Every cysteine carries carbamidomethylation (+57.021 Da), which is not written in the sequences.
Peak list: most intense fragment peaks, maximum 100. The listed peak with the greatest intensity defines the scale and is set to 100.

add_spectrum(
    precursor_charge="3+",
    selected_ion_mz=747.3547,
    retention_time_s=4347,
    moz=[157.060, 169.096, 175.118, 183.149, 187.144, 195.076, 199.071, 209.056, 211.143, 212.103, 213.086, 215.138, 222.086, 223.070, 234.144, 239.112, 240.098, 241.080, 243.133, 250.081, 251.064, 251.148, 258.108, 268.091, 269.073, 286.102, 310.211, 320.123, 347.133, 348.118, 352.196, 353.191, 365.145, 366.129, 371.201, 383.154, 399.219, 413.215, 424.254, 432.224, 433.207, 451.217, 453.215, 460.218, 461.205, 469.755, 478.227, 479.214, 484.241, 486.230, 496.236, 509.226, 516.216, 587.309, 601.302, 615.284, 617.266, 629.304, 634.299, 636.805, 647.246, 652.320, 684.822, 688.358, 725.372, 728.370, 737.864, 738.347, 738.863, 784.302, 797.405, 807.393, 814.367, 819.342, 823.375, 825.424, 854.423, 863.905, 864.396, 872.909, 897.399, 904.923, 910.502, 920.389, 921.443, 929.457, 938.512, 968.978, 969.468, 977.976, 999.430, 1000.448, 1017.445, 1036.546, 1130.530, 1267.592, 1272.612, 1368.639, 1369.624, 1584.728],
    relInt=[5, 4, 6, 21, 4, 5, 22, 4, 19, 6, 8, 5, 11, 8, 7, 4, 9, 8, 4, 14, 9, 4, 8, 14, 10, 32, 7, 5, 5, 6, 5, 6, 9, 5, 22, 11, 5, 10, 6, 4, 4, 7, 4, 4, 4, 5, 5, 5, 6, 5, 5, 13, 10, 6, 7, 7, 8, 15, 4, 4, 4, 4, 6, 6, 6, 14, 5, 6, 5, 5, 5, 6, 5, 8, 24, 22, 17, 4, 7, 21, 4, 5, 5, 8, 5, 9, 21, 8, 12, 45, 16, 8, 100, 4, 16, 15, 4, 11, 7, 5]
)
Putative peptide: (+42.01)-ENPLVNYTHLPTAMMDHSK [75%]
Measured neutral mass: 2239.042 Da
Assigned peaks: y9 = 1017.445, y17 2+ = 977.976, b2 = 286.102, y14 2+ = 823.375, y3 = 371.201, y15 2+ = 872.909, int. PL-CO = 183.149, int. PL = 211.143, y10 = 1130.530, y9-H2O = 999.430, y11 = 1267.592, b2-H2O = 268.091, y9 2+ = 509.226, y17-NH3 2+ = 969.468, b3 = 383.154, y12 = 1368.639, b2-NH3 = 269.073, int. NYTH = 516.216, y16 2+ = 929.457, b3-H2O = 365.145, y7 = 819.342, a2 = 258.108, y17-H2O 2+ = 968.978, y8 = 920.389, y5 = 617.266, y15-NH3 2+ = 864.396, int. PLV = 310.211, y2 = 234.144, int. NP = 212.103, y12 2+ = 684.822, int. NPLV = 424.254, y3-H2O = 353.191, b4 = 496.236, y4 = 486.230, int. THL = 352.196, y14-H2O 2+ = 814.367, b3-NH3 = 366.129, b4-H2O = 478.227, b13-H2O 2+ = 737.864, b4-NH3 = 479.214, int. TH = 239.112, int. HL = 251.148, b11-NH3 2+ = 652.320, y15-H2O 2+ = 863.905, y11 2+ = 634.299

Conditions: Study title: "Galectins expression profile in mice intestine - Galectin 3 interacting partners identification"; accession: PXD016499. Source organism: Mus musculus. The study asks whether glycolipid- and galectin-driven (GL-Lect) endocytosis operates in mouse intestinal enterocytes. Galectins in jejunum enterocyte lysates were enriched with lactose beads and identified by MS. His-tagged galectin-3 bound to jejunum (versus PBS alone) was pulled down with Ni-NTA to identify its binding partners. Recorded for this sample: strain: C57BL/6; material: jejunum enterocytes. The proteins underwent trypsin digestion. Fragmentation by HCD.